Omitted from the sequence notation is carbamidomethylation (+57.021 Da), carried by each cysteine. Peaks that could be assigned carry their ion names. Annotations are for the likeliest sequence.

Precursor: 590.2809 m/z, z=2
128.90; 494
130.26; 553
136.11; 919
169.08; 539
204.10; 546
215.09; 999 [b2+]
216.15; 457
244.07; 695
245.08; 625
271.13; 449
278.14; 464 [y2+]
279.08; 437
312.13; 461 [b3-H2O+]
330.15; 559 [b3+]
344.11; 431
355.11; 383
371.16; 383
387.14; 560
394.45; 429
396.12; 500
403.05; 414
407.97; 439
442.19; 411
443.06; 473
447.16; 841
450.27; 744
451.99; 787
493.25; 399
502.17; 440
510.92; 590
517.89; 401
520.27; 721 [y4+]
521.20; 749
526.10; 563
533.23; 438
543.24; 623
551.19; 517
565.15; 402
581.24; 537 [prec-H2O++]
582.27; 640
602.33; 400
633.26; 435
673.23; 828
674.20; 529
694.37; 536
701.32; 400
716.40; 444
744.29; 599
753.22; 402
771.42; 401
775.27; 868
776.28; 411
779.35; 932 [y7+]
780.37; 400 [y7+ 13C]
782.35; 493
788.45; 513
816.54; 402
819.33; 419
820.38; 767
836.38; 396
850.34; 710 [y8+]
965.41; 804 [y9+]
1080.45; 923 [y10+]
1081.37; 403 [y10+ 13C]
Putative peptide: VDDASTAELMK
How sure: confident
Chemical formula: C48H82N12O20S | Error: -1.4 ppm | Share of listed intensity explained: 22% | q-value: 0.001

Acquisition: The origin of the sample is Trichodesmium erythraeum IMS101. Conditions of this sample: strain: IMS101. Digestion protease: trypsin. The mass spectrometer used for acquisition was Orbitrap Fusion. Expect fragment mass errors of up to 0.5 m/z.